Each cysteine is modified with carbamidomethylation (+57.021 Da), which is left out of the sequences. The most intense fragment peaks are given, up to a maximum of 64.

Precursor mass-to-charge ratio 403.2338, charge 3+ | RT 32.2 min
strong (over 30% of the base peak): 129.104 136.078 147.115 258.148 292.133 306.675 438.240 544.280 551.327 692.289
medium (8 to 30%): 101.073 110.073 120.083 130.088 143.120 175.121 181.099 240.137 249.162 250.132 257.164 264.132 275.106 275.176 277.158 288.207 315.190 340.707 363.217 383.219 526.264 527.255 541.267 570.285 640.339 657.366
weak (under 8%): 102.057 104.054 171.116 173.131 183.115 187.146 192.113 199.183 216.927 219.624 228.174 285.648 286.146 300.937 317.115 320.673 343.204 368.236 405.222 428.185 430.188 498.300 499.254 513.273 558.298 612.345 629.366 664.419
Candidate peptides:
#1 VKDSNLLYQK [0.99]
Modified residues: none; Formula: C54H90N14O17; Precursor mass error: +15.5 ppm; Matched intensity: 62%; Bonds covered: 7 of 9; Protein match: Phosphatidylglycerophosphatase A (RAK27_00055, A0AAW9JU88)
Labelled peaks: 147.12 = y1, 275.18 = y2, 438.24 = y3, 219.62 = y3++, 551.33 = y4, 664.42 = y5, 228.17 = b2, 343.20 = b3, 544.28 = b5, 657.37 = b6, 129.10 = y1-H2O, 130.09 = y1-NH3, 257.16 = y2-H2O, 258.15 = y2-NH3, 526.26 = b5-H2O, 527.26 = b5-NH3, 264.13 = b5-NH3++, 640.34 = b6-NH3, 320.67 = b6-NH3++, 249.16 = int(LY-CO), 277.16 = int(LY), 292.13 = int(YQ), 317.12 = int(DSN), 405.22 = int(LYQ), 101.07 = imm Q, 136.08 = imm Y

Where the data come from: Conditions of this sample: material: bacterial cells; medium: meat simulation medium; time: exponential growth phase. The peptides result from digestion with trypsin. The mass spectrometer used was Q Exactive HF-X, with HCD as the fragmentation method.